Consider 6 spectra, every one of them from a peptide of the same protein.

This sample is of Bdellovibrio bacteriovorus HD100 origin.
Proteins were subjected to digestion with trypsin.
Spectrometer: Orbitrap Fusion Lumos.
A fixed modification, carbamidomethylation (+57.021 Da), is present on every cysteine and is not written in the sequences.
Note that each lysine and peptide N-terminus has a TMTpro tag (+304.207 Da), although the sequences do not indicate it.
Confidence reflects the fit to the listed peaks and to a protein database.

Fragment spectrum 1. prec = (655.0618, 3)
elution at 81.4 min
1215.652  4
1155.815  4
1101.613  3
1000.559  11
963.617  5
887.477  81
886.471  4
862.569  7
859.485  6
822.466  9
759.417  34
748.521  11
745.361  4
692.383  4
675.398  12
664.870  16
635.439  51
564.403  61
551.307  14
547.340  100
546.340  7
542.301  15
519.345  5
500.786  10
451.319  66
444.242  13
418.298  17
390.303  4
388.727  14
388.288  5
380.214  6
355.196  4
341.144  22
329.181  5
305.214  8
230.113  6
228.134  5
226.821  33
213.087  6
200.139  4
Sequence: LEPDQITNLALK
Confidence: 0.99
Assigned peaks:
1215.652  4 [b8]
1155.815  4 [unassigned]
1101.613  3 [b7]
1000.559  11 [b6]
963.617  5 [y6]
887.477  81 [b5]
886.471  4 [unassigned]
862.569  7 [y5]
859.485  6 [a5]
822.466  9 [unassigned]
759.417  34 [b4]
748.521  11 [y4]
745.361  4 [unassigned]
692.383  4 [unassigned]
675.398  12 [unassigned]
664.870  16 [unassigned]
635.439  51 [y3]
564.403  61 [y2]
551.307  14 [unassigned]
547.340  100 [b2]
546.340  7 [unassigned]
542.301  15 [unassigned]
519.345  5 [a2]
500.786  10 [unassigned]
451.319  66 [y1]
444.242  13 [unassigned]
418.298  17 [b1]
390.303  4 [a1]
388.727  14 [unassigned]
388.288  5 [unassigned]
380.214  6 [unassigned]
355.196  4 [unassigned]
341.144  22 [internal-PDQ]
329.181  5 [internal-ITN]
305.214  8 [cleaved tag]
230.113  6 [unassigned]
228.134  5 [internal-NL]
226.821  33 [unassigned]
213.087  6 [internal-PD]
200.139  4 [internal-NL-CO]

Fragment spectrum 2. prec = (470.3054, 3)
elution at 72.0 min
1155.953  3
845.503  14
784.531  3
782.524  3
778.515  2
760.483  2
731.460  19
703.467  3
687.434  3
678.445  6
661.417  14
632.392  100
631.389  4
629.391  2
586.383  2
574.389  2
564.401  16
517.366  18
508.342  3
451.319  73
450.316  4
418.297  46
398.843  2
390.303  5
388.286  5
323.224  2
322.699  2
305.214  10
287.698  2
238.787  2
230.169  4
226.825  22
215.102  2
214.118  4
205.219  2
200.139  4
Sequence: LVDVNLK
Confidence: 0.98
Assigned peaks:
1155.953  3 [unassigned]
845.503  14 [b5]
784.531  3 [unassigned]
782.524  3 [unassigned]
778.515  2 [unassigned]
760.483  2 [y4-NH3]
731.460  19 [b4]
703.467  3 [a4]
687.434  3 [unassigned]
678.445  6 [y3]
661.417  14 [y3-NH3]
632.392  100 [b3]
631.389  4 [unassigned]
629.391  2 [unassigned]
586.383  2 [unassigned]
574.389  2 [unassigned]
564.401  16 [y2]
517.366  18 [b2]
508.342  3 [unassigned]
451.319  73 [y1]
450.316  4 [unassigned]
418.297  46 [b1]
398.843  2 [unassigned]
390.303  5 [a1]
388.286  5 [unassigned]
323.224  2 [unassigned]
322.699  2 [unassigned]
305.214  10 [cleaved tag]
287.698  2 [unassigned]
238.787  2 [unassigned]
230.169  4 [unassigned]
226.825  22 [unassigned]
215.102  2 [internal-VD]
214.118  4 [internal-VN]
205.219  2 [unassigned]
200.139  4 [unassigned]

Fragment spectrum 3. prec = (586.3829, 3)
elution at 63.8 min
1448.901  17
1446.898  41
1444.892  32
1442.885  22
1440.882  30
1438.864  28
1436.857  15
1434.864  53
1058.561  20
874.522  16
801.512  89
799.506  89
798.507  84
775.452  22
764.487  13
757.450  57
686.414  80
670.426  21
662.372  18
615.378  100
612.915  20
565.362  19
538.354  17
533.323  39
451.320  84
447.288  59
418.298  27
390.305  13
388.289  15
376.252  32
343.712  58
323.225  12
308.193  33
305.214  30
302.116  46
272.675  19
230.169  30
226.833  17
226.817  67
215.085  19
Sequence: IDEIVKK
Confidence: 0.99
Assigned peaks:
1448.901  17 [unassigned]
1446.898  41 [unassigned]
1444.892  32 [unassigned]
1442.885  22 [unassigned]
1440.882  30 [unassigned]
1438.864  28 [unassigned]
1436.857  15 [unassigned]
1434.864  53 [unassigned]
1058.561  20 [unassigned]
874.522  16 [b5]
801.512  89 [unassigned]
799.506  89 [unassigned]
798.507  84 [unassigned]
775.452  22 [b4]
764.487  13 [unassigned]
757.450  57 [unassigned]
686.414  80 [unassigned]
670.426  21 [y6²⁺]
662.372  18 [b3]
615.378  100 [unassigned]
612.915  20 [y5²⁺]
565.362  19 [unassigned]
538.354  17 [unassigned]
533.323  39 [b2]
451.320  84 [y1]
447.288  59 [y6³⁺]
418.298  27 [b1]
390.305  13 [a1]
388.289  15 [unassigned]
376.252  32 [unassigned]
343.712  58 [unassigned]
323.225  12 [unassigned]
308.193  33 [unassigned]
305.214  30 [cleaved tag]
302.116  46 [unassigned]
272.675  19 [unassigned]
230.169  30 [unassigned]
226.833  17 [unassigned]
226.817  67 [unassigned]
215.085  19 [unassigned]

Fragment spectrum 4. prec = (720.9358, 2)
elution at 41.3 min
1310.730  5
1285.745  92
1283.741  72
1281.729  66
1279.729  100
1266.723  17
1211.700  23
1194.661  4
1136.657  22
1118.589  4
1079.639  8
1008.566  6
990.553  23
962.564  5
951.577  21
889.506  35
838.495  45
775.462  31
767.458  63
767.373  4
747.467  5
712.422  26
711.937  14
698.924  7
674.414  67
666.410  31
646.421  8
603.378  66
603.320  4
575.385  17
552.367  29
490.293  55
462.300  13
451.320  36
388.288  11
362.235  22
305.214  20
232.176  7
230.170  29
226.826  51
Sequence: GQLATNTK
Confidence: 0.99
Assigned peaks:
1310.730  5 [unassigned]
1285.745  92 [unassigned]
1283.741  72 [unassigned]
1281.729  66 [unassigned]
1279.729  100 [unassigned]
1266.723  17 [unassigned]
1211.700  23 [unassigned]
1194.661  4 [unassigned]
1136.657  22 [unassigned]
1118.589  4 [unassigned]
1079.639  8 [y7]
1008.566  6 [unassigned]
990.553  23 [b7]
962.564  5 [a7]
951.577  21 [y6]
889.506  35 [b6]
838.495  45 [y5]
775.462  31 [b5]
767.458  63 [y4]
767.373  4 [unassigned]
747.467  5 [a5]
712.422  26 [prec-NH3²⁺]
711.937  14 [prec-H2O²⁺]
698.924  7 [unassigned]
674.414  67 [b4]
666.410  31 [y3]
646.421  8 [a4]
603.378  66 [b3]
603.320  4 [unassigned]
575.385  17 [a3]
552.367  29 [y2]
490.293  55 [b2]
462.300  13 [a2]
451.320  36 [y1]
388.288  11 [unassigned]
362.235  22 [b1]
305.214  20 [cleaved tag]
232.176  7 [unassigned]
230.170  29 [unassigned]
226.826  51 [unassigned]

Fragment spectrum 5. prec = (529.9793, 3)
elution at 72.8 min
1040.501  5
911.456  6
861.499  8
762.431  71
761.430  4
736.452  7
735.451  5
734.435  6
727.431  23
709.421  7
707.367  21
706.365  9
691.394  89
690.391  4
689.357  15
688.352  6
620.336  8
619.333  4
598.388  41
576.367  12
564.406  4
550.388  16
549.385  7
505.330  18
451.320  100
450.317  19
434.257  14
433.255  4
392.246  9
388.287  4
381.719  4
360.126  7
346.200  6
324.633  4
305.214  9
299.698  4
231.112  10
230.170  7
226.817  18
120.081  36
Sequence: SLADAVEFK
Confidence: 0.99
Assigned peaks:
1040.501  5 [unassigned]
911.456  6 [unassigned]
861.499  8 [b6]
762.431  71 [b5]
761.430  4 [unassigned]
736.452  7 [unassigned]
735.451  5 [unassigned]
734.435  6 [a5]
727.431  23 [y3]
709.421  7 [y3-H2O]
707.367  21 [unassigned]
706.365  9 [unassigned]
691.394  89 [b4]
690.391  4 [unassigned]
689.357  15 [unassigned]
688.352  6 [unassigned]
620.336  8 [unassigned]
619.333  4 [unassigned]
598.388  41 [y2]
576.367  12 [b3]
564.406  4 [unassigned]
550.388  16 [unassigned]
549.385  7 [unassigned]
505.330  18 [b2]
451.320  100 [y1]
450.317  19 [unassigned]
434.257  14 [unassigned]
433.255  4 [unassigned]
392.246  9 [b1]
388.287  4 [unassigned]
381.719  4 [unassigned]
360.126  7 [unassigned]
346.200  6 [unassigned]
324.633  4 [unassigned]
305.214  9 [cleaved tag]
299.698  4 [y2²⁺]
231.112  10 [unassigned]
230.170  7 [unassigned]
226.817  18 [unassigned]
120.081  36 [immonium F]
Likely co-fragmented peptide: EWSFGEVK, charge 3, m/z 530.63; its peaks: y2 550.388, b2 620.336, b3 707.367, y4 736.452, b5 911.456, b6 1040.501

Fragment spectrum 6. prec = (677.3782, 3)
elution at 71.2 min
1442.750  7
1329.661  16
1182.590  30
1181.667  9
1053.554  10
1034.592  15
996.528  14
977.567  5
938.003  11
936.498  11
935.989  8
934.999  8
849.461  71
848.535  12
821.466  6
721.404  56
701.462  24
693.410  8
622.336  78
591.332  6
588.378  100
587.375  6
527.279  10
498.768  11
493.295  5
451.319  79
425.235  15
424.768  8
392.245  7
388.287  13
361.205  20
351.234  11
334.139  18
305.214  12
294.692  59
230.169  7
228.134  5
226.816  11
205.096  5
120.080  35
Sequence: STEVQFGEFIHK
Confidence: 0.99
Assigned peaks:
1442.750  7 [b10]
1329.661  16 [b9]
1182.590  30 [b8]
1181.667  9 [y7]
1053.554  10 [b7]
1034.592  15 [y6]
996.528  14 [b6]
977.567  5 [y5]
938.003  11 [unassigned]
936.498  11 [unassigned]
935.989  8 [unassigned]
934.999  8 [unassigned]
849.461  71 [b5]
848.535  12 [y4]
821.466  6 [a5]
721.404  56 [b4]
701.462  24 [y3]
693.410  8 [a4]
622.336  78 [b3]
591.332  6 [y7²⁺]
588.378  100 [y2]
587.375  6 [unassigned]
527.279  10 [unassigned]
498.768  11 [unassigned]
493.295  5 [b2]
451.319  79 [y1]
425.235  15 [unassigned]
424.768  8 [y4²⁺]
392.245  7 [b1]
388.287  13 [unassigned]
361.205  20 [unassigned]
351.234  11 [y3²⁺]
334.139  18 [internal-FGE]
305.214  12 [cleaved tag]
294.692  59 [y2²⁺]
230.169  7 [unassigned]
228.134  5 [internal-VQ]
226.816  11 [unassigned]
205.096  5 [internal-FG]
120.080  35 [immonium F]

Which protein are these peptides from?
Type I restriction enzyme endonuclease subunit (hsdR, Q6MH63).

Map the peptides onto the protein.
SLADAVEFK (357-365), STEVQFGEFIHK (487-498), GQLATNTK (593-600), LVDVNLK (869-875), LEPDQITNLALK (999-1010), IDEIVKK (1011-1017).

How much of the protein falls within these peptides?
The protein has 1075 residues and they cover 55 of them (5%).